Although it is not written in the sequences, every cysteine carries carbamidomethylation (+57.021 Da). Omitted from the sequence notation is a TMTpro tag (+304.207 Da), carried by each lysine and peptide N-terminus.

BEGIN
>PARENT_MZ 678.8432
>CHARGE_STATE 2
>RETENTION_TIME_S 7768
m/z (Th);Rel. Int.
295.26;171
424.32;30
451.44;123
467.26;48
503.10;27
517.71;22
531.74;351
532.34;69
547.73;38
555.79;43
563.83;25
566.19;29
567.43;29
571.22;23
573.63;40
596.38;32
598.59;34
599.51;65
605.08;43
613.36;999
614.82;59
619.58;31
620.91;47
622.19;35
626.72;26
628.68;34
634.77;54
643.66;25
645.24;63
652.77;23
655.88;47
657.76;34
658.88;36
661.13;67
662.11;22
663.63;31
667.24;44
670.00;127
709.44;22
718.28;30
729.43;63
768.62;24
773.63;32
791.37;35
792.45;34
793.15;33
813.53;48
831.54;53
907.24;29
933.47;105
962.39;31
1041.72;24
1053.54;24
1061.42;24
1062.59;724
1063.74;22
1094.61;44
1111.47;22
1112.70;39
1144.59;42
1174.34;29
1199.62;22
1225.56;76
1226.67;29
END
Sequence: FNYGFEYL (99%)
Molecular formula: C61[13C]7H90N10[15N]2O17; Theoretical neutral mass: 1355.6722 Da; Precursor mass error: -0.3 ppm; Explained intensity: 29%; Bonds covered: 6 of 7; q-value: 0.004; Protein match: Cytoplasmic dynein 1 heavy chain 1 (Dync1h1, Q9JHU4); Location: 1864-1871; Protein's organism: Mus musculus; Observed mass: 1355.672 Da; Termini: one end was not made by the enzyme; Order not fixed by the main ion series: F1-N2
What each peak is: 1062.59 is b6, 295.26 is y2, 670.00 is parent-H2O++, 933.47 is b5, 1225.56 is b7, 729.43 is b3, 791.37 is y6, 1226.67 is b7 M+1, 571.22 is y4, 1063.74 is b6 M+1

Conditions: The sample originates from Mus musculus. Conditions of this sample: material: retina; mixed conditions: nine mouse strains at 4, 12 and 18 months, both sexes, plus pooled carrier channel. Digestion enzyme: trypsin. Spectra from Orbitrap Eclipse, fragmentation method CID. MS2 resolution: low (0.5 m/z tolerance).